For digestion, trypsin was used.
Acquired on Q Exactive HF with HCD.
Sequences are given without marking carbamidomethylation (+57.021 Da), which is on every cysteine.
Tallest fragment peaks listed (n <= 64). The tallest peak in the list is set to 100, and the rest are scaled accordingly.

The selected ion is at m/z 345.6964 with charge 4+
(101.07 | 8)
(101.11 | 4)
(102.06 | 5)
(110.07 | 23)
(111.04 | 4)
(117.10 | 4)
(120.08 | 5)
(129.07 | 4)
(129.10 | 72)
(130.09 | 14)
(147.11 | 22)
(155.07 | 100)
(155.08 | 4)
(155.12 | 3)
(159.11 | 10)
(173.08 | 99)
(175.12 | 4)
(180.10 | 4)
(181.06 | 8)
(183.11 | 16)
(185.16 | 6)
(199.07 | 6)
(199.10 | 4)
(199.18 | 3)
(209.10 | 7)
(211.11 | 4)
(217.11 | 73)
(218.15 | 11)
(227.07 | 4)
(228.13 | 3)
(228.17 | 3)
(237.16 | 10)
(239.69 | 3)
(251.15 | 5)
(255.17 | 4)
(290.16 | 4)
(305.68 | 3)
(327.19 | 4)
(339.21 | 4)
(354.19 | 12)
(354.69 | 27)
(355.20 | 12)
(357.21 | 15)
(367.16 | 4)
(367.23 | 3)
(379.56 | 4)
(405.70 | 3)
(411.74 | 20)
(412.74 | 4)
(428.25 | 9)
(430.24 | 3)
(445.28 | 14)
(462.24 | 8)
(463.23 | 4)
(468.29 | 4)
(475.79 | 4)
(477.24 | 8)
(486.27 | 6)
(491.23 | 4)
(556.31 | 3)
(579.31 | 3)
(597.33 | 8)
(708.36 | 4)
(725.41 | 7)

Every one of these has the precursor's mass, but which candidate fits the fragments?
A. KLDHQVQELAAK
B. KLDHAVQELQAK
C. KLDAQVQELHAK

KLDAQVQELHAK, listed as C. Count of matched b and y ions: 3 for A, 3 for B and 7 for C.

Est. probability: 99%
Fragment assignments:
- 101.07: immonium Q
- 101.11: a1
- 102.06: immonium E
- 110.07: immonium H
- 129.10: y1-H2O
- 130.09: y1-NH3
- 147.11: y1
- 218.15: y2
- 290.16: y5-H2O^2
- 339.21: b3-H2O
- 354.19: y6-H2O^2
- 354.69: y6-NH3^2
- 357.21: b3
- 428.25: b4
- 468.29: y4
- 556.31: b5
- 597.33: y5
- 708.36: y6-NH3